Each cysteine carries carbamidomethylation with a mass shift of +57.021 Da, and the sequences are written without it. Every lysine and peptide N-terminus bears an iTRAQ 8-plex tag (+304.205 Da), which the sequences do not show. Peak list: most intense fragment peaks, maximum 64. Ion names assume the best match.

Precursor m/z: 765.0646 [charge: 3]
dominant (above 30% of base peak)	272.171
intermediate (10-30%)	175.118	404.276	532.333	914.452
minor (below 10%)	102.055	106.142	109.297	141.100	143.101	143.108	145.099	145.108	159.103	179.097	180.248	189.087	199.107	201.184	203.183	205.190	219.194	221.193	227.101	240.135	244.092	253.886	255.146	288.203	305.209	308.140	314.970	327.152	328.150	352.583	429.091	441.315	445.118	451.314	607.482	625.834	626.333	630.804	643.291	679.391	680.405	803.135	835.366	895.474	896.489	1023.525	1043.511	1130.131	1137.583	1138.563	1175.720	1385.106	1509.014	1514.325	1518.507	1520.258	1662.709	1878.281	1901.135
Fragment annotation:
* 102.055 = imm. E
* 175.118 = y1
* 189.087 = int(TS)
* 199.107 = int(EP-CO)
* 227.101 = int(EP)
* 244.092 = int(DAG)
* 255.146 = y2-NH3
* 272.171 = y2
* 305.209 = cleaved tag
* 328.150 = int(PET)
* 404.276 = b1
* 532.333 = b2
* 643.291 = int(PETSLD)
* 679.391 = b3
* 680.405 = b3 13C
* 895.474 = b5
* 896.489 = b5 13C
* 914.452 = y8
* 1023.525 = b7
* 1043.511 = y9
* 1137.583 = b8
* 1138.563 = y10-H2O
Likeliest peptide: VQFTDAGNLEPETSLDPR, 0.90
PTMs: only the fixed ones
Molecular formula: C92[13C]7H157N26[15N]O35
Monoisotopic mass: 2292.1541 Da
Precursor mass error: +7.8 ppm
Intensity explained: 63%
Bond coverage: 10 of 17
Protein: Centromere/kinetochore protein zw10 homolog (Zw10, Q4V8C2)
Position in protein: 451-468
Neutral mass: 2292.172 Da
Order not fixed by the main ion series: T4-D5, A6-G7, P11-D16

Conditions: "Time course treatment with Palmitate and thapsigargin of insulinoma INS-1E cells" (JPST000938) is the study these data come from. Sample species: Rattus rattus. The sample: material: INS-1E insulinoma cells; strain: INS-1E. Proteins were proteolysed with trypsin. Data were collected with HCD fragmentation on LTQ Orbitrap Velos.